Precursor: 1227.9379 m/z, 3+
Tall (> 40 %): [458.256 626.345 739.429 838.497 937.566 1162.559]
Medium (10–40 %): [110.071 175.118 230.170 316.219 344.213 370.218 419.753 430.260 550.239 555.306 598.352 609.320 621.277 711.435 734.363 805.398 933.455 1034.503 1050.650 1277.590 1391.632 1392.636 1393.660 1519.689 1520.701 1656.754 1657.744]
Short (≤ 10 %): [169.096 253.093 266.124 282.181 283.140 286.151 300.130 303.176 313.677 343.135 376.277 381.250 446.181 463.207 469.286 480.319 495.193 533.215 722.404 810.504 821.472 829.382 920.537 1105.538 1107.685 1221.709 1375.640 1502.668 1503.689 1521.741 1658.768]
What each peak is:
- 175.118: y1+
- 303.176: y2+
- 463.207: y3+
- 550.239: y4+
- 621.277: y5+
- 734.363: y6+
- 805.398: y7+
- 933.455: y8+
- 1034.503: y9+
- 1105.538: y10+
- 1162.559: y11+
- 1277.590: y12+
- 1391.632: y13+
- 1519.689: y14+
- 1656.754: y15+
- 344.213: b1+
- 458.256: b2+
- 555.306: b3+
- 626.345: b4+
- 739.429: b5+
- 838.497: b6+
- 937.566: b7+
- 1050.650: b8+
- 1221.709: b10+
- 286.151: y2-NH3+
- 446.181: y3-NH3+
- 533.215: y4-NH3+
- 1502.668: y14-NH3+
- 609.320: b4-NH3+
- 722.404: b5-NH3+
- 821.472: b6-NH3+
- 920.537: b7-NH3+
- 316.219: a1+
- 430.260: a2+
- 598.352: a4+
- 711.435: a5+
- 810.504: a6+
- 169.096: int(PA)
- 253.093: int(DH)
- 266.124: int(HQ)
- 282.181: int(PAI)
- 283.140: int(NPA)
- 300.130: int(NGQ)
- 343.135: int(GNNG)
- 381.250: int(PAIV)
- 480.319: int(PAIVV)
- 495.193: int(DHQN)
- 110.071: immonium H
- 230.170: whole tag
- 1392.636: y13+ isotope
- 1520.701: y14+ isotope
- 1657.744: y15+ isotope
Matches:
  (tmt)-NNPAIVVIGNNGQINYDHQNDGATQALASC(cam)QR (very high, 99%)
PTMs: a TMT 6/10/11-plex tag on the N-terminus and carbamidomethylation on C30
Molecular formula: C150[13C]4H246N49[15N]O53S
Calculated mass: 3680.7917 Da
Error: +0.1 ppm
Bonds covered: 24 of 31
Organism: Mus musculus
Observed mass: 3680.792 Da
Order not fixed by the main ion series: G9-N10, N11-D17

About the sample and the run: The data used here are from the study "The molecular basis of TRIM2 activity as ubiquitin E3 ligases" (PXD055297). The study's record names Homo sapiens and Mus musculus. The sample: method: TMT isobaric labelling, high pH reversed-phase fractionation, nanoLC-MS/MS DDA; fraction: fraction 11. The enzyme used for digestion was trypsin. Peptide fragmentation: HCD.